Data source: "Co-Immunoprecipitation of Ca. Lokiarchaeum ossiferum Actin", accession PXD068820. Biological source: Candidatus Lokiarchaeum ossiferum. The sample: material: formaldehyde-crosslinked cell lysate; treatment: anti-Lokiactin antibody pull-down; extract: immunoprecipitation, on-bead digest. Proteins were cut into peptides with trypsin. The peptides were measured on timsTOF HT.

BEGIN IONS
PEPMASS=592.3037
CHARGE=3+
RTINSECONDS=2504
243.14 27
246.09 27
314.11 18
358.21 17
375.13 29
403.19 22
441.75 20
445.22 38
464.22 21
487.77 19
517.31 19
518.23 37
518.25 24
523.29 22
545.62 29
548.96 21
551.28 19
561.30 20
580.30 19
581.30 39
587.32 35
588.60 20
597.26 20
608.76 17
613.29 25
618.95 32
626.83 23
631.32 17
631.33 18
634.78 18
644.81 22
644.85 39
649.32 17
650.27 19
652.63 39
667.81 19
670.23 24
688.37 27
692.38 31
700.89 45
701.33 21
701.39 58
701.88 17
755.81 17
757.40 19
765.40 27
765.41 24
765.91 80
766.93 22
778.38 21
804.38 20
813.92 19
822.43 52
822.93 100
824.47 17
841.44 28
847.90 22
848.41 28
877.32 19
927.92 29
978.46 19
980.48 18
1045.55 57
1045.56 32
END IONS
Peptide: MNELNKPGLFLC(cam)PNK 99%
Modifications: carbamidomethylation on C12; Formula: C78H127N21O22S2; Mass error: -0.7 ppm; Share of listed intensity explained: 35%; Backbone bonds with an ion: 9 of 14; Precursor neutral mass: 1773.889 Da; Order taken from the database: L4-N5, P7-L9, P13-K15
Fragment ions: y3 at 358.21 | y4 at 518.23 | y5 at 631.32 | y6 at 778.38 | y9 at 1045.55 | y9(2+) at 523.29 | y10(2+) at 587.32 | y12(2+) at 700.89 | y13(2+) at 765.41 | y14(2+) at 822.43 | b2 at 246.09 | b3 at 375.13 | y12-NH3(2+) at 692.38 | y14-NH3(2+) at 813.92 | b9-NH3 at 980.48 | y12(2+) 13C at 701.39 | y14(2+) 13C at 822.93